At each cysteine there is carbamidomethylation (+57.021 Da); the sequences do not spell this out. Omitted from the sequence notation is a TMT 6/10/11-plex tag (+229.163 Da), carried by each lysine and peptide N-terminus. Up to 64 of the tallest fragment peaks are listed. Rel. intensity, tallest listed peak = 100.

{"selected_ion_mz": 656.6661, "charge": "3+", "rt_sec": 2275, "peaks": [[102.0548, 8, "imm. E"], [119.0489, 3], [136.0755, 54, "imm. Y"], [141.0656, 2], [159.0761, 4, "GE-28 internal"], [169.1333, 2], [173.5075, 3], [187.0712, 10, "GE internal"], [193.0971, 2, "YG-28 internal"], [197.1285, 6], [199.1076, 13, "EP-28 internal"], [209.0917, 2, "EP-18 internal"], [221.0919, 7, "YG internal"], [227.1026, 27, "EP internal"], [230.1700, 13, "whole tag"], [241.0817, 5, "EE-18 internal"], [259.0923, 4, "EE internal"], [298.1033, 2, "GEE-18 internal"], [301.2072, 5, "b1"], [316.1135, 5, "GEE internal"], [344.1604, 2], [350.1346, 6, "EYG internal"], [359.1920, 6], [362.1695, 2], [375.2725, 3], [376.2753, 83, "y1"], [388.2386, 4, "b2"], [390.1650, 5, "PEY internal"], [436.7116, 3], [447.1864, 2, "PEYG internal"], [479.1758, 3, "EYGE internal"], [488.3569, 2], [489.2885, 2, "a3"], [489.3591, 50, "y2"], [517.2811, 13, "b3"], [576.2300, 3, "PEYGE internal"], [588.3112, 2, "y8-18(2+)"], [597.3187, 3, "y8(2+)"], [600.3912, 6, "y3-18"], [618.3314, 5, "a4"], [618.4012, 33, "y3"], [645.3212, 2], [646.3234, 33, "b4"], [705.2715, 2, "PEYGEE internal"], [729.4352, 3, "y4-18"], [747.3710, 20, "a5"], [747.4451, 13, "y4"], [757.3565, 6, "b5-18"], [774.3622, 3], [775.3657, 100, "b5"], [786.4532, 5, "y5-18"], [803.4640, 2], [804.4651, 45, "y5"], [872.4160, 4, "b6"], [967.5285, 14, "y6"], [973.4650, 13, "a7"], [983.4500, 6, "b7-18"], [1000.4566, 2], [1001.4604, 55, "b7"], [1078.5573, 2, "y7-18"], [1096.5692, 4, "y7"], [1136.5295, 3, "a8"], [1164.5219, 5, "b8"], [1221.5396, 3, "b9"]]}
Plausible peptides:
1. ASEEEPEYGEEIK: 0.99
Formula: C80[13C]8H136N16[15N]2O32
Calculated mass: 1966.9777 Da
Matched intensity: 94%
Cleavages seen: 12 of 12
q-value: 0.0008
Protein match: Secretogranin-1 (CHGB, P05060)
Taxon: Homo sapiens
Measured neutral mass: 1966.976 Da
Residues whose order the peaks leave open: none

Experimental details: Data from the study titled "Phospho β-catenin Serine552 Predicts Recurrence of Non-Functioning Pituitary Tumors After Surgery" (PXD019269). Biological source: Homo sapiens. Conditions of this sample: material: pituitary tumour tissue; clinical group: non-functioning pituitary tumour; extract: TiO2 phosphopeptide enrichment; tmt channels: non-invasive/non-recurrent (126), invasive (127, 129), recurrent (130); fraction: bRPLC fraction 2. Enzyme used for proteolysis: trypsin. Instrument: LTQ Orbitrap, HCD.